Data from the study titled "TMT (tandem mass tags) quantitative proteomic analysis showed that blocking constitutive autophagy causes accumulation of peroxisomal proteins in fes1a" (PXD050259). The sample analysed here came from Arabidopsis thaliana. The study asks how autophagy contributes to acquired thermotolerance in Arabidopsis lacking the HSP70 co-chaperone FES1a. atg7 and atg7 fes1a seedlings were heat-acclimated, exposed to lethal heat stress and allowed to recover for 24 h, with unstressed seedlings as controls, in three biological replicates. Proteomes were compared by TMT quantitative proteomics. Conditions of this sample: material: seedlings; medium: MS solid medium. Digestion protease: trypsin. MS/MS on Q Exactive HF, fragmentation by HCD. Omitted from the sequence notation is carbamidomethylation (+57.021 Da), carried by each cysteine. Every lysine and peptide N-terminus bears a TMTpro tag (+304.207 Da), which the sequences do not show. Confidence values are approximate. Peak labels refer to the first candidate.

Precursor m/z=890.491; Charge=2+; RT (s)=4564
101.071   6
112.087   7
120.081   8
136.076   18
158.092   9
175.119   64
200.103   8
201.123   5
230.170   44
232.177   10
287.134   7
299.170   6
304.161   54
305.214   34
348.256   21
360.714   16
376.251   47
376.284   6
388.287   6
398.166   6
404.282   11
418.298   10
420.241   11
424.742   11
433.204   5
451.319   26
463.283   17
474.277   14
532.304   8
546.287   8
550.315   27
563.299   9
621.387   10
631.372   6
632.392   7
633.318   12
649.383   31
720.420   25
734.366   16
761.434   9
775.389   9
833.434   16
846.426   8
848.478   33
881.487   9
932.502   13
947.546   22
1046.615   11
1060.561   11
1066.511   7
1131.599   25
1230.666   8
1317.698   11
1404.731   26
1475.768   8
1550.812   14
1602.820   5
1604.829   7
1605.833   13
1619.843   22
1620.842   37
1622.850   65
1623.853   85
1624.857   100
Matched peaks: [(175.119, "y1 +R"), (304.161, "y2 +E"), (433.204, "y3 +Q[Deamidated]"), (546.287, "y4 +L"), (633.318, "y5 +S"), (734.366, "y6 +T"), (833.434, "y7 +V"), (932.502, "y8 +V"), (1060.561, "y9 +Q"), (1131.599, "y10 +A"), (1230.666, "y11 +V"), (1317.698, "y12 +S"), (1404.731, "y13 +S"), (376.251, "b1 +A"), (463.283, "b2 +S"), (550.315, "b3 +S"), (649.383, "b4 +V"), (720.420, "b5 +A"), (848.478, "b6 +Q"), (947.546, "b7 +V"), (1046.615, "b8 +V"), (158.092, "y1-NH3"), (287.134, "y2-NH3"), (532.304, "b3-H2O"), (631.372, "b4-H2O"), (348.256, "a1"), (621.387, "a4"), (881.487, "p-H2O++"), (200.103, "int. AQ"), (201.123, "int. VT"), (299.170, "int. VAQ"), (101.071, "imm. Q"), (112.087, "imm. R-NH3"), (305.214, "cleaved tag")]
Proposed peptide: ASSVAQVVTSLQ[Deamidated]ER
Estimated confidence: 0.99
Mods: deamidation on Q12
Monoisotopic mass: 1778.9699 Da
Cleavages seen: 13 of 13
Taxon: Arabidopsis thaliana
Precursor neutral mass: 1778.967 Da
Order not shown by the fragments: none